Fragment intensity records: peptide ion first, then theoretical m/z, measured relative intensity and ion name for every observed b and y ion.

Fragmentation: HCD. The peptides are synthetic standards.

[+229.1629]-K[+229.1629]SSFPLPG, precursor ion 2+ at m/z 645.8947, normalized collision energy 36
<pre>
173.092:63 (y2)
286.176:1 (y3)
454.784:100 (b4^2)
503.310:33 (b5^2)
559.852:36 (b6^2)
587.428:7 (b1)
674.460:5 (b2)
761.492:13 (b3)
908.561:32 (b4)
1005.613:5 (b5)
1118.697:10 (b6)
</pre>

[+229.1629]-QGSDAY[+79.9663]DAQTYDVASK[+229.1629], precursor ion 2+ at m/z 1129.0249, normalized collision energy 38
<pre>
358.229:45 (b1)
376.276:60 (y1)
415.250:17 (b2)
463.308:72 (y2)
502.282:17 (b3)
534.345:67 (y3)
617.309:100 (b4)
633.413:74 (y4)
688.346:20 (b5)
748.440:33 (y5)
911.504:17 (y6)
931.376:11 (b6)
1012.551:23 (y7)
1046.403:49 (b7)
1117.440:18 (b8)
1211.647:24 (y9)
1245.499:12 (b9)
1624.637:12 (b12)
</pre>

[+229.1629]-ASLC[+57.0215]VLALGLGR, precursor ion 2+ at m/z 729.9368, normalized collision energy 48
<pre>
175.119:77 (y1)
232.140:15 (y2)
301.207:48 (b1)
345.224:8 (y3)
388.239:55 (b2)
402.246:21 (y4)
501.323:41 (b3)
515.330:11 (y5)
586.367:14 (y6)
661.354:100 (b4)
699.451:16 (y7)
760.422:69 (b5)
798.520:10 (y8)
873.507:27 (b6)
944.544:13 (b7)
958.550:7 (y9)
1158.666:9 (y11)
</pre>

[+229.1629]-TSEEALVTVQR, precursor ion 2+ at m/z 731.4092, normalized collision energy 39
<pre>
175.119:98 (y1)
303.178:15 (y2)
331.218:34 (b1)
402.246:13 (y3)
418.250:14 (b2)
503.294:18 (y4)
547.292:26 (b3)
602.362:12 (y5)
676.335:57 (b4)
715.446:12 (y6)
747.372:100 (b5)
786.483:33 (y7)
860.456:79 (b6)
915.526:22 (y8)
959.525:29 (b7)
1044.568:9 (y9)
1060.572:15 (b8)
1131.600:26 (y10)
1159.641:2 (b9)
</pre>

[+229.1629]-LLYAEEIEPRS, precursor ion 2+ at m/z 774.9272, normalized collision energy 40
<pre>
262.151:2 (y2)
343.254:59 (b1)
359.204:100 (y3)
456.338:32 (b2)
488.246:2 (y4)
601.330:7 (y5)
619.402:16 (b3)
690.439:11 (b4)
730.373:5 (y6)
819.481:13 (b5)
859.416:2 (y7)
930.453:4 (y8)
948.524:17 (b6)
1061.608:3 (b7)
1093.516:4 (y9)
1190.651:2 (b8)
1206.600:4 (y10)
</pre>

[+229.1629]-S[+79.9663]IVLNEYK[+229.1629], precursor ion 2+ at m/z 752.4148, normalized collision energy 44
<pre>
376.276:100 (y1)
397.169:50 (b1)
510.253:3 (b2)
539.339:74 (y2)
609.321:11 (b3)
668.382:27 (y3)
782.425:37 (y4)
895.509:25 (y5)
994.577:12 (y6)
</pre>

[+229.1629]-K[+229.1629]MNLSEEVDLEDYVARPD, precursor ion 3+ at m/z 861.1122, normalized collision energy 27
<pre>
231.098:15 (y2)
294.218:4 (b1^2)
387.199:7 (y3)
416.759:10 (b3^2)
458.236:12 (y4)
473.301:16 (b4^2)
516.817:15 (b5^2)
557.304:9 (y5)
581.339:32 (b6^2)
645.860:61 (b7^2)
695.394:54 (b8^2)
720.367:39 (y6)
752.908:100 (b9^2)
809.450:35 (b10^2)
835.394:25 (y7)
873.971:32 (b11^2)
931.484:56 (b12^2)
964.437:22 (y8)
1013.016:9 (b13^2)
1062.550:10 (b14^2)
1077.521:20 (y9)
1098.069:6 (b15^2)
1176.120:12 (b16^2)
1192.548:27 (y10)
1291.616:10 (y11)
1420.659:3 (y12)
</pre>

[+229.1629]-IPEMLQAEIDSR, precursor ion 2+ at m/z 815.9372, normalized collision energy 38
<pre>
175.119:10 (y1)
262.151:100 (y2)
343.254:69 (b1)
377.178:3 (y3)
490.262:6 (y4)
569.350:8 (b3)
619.305:3 (y5)
644.814:1 (y11^2)
690.342:5 (y6)
700.390:9 (b4)
813.474:5 (b5)
818.400:4 (y7)
931.484:4 (y8)
941.533:4 (b6)
1012.570:2 (b7)
1062.525:7 (y9)
1141.612:4 (b8)
1191.567:2 (y10)
1288.620:56 (y11)
1369.724:4 (b10)
</pre>

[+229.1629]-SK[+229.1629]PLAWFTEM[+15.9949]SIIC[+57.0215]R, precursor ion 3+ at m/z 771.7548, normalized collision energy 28
<pre>
175.119:27 (y1)
317.202:9 (b1)
335.150:9 (y2)
337.734:32 (b2^2)
442.802:50 (b4^2)
448.234:14 (y3)
478.321:100 (b5^2)
561.318:14 (y4)
571.360:91 (b6^2)
644.895:59 (b7^2)
648.350:23 (y5)
674.460:14 (b2)
695.418:27 (b8^2)
759.940:32 (b9^2)
795.385:14 (y6)
833.457:9 (b10^2)
876.973:9 (b11^2)
884.597:9 (b4)
924.428:9 (y7)
955.634:23 (b5)
1025.475:23 (y8)
1141.713:9 (b6)
1172.544:14 (y9)
1288.782:5 (b7)
1358.623:5 (y10)
</pre>

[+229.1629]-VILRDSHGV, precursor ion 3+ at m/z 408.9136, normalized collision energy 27
<pre>
118.086:14 (y1)
175.108:58 (y2)
312.167:4 (y3)
329.239:8 (b1)
356.258:7 (b4^2)
399.199:6 (y4)
413.771:39 (b5^2)
442.323:14 (b2)
448.751:2 (y8^2)
457.287:45 (b6^2)
514.226:5 (y5)
525.817:100 (b7^2)
554.327:42 (b8^2)
555.407:2 (b3)
896.495:1 (y8)
</pre>

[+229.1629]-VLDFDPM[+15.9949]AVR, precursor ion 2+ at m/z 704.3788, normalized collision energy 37
<pre>
175.119:20 (y1)
274.187:3 (y2)
329.239:27 (b1)
345.224:5 (y3)
442.323:11 (b2)
557.350:36 (b3)
589.313:28 (y5)
819.445:100 (b5)
</pre>

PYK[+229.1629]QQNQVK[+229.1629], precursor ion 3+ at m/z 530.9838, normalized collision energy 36
<pre>
261.123:10 (b2)
309.694:23 (b3^2)
373.724:22 (b4^2)
376.276:100 (y1)
437.753:20 (b5^2)
475.344:76 (y2)
494.774:16 (b6^2)
603.403:32 (y3)
618.381:20 (b3)
665.914:22 (y7^2)
717.446:53 (y4)
746.440:15 (b4)
747.446:23 (y8^2)
</pre>

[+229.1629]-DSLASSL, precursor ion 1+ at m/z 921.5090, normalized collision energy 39
<pre>
132.102:1 (y1)
219.134:3 (y2)
345.197:66 (b1)
432.229:100 (b2)
545.313:72 (b3)
616.350:47 (b4)
703.382:19 (b5)
790.414:5 (b6)
</pre>